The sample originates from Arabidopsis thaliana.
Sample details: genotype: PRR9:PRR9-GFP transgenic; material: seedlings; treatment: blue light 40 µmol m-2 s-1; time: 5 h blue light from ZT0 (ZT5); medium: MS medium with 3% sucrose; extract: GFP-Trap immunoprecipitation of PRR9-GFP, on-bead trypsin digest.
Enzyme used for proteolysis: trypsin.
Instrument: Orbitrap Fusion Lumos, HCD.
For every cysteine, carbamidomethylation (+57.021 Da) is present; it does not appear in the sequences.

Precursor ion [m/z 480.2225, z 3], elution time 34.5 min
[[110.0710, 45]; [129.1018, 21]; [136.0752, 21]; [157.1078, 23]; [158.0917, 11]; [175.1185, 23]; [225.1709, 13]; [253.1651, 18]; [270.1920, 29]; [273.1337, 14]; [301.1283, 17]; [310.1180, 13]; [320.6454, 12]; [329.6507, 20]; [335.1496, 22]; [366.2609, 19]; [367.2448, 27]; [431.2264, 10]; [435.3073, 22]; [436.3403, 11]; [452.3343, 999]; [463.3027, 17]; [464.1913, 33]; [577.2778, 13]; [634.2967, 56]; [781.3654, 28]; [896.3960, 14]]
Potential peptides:
1. HYNKDFGIECR | 0.99
PTMs: only the fixed ones
Theoretical neutral mass: 1437.6459 Da
Intensity explained: 23%
Bond coverage: 8 of 10
Measured neutral mass: 1437.646 Da
Stretches of unproven order: H1-Y2, N3-K4
Peak annotations:
110.0710,H immonium
136.0752,Y immonium
157.1078,y1-H2O
158.0917,y1-NH3
175.1185,y1
273.1337,a2
301.1283,b2
320.6454,b5-H2O^2+
329.6507,b5^2+
335.1496,y2
464.1913,y3
577.2778,y4
634.2967,y5
781.3654,y6
896.3960,y7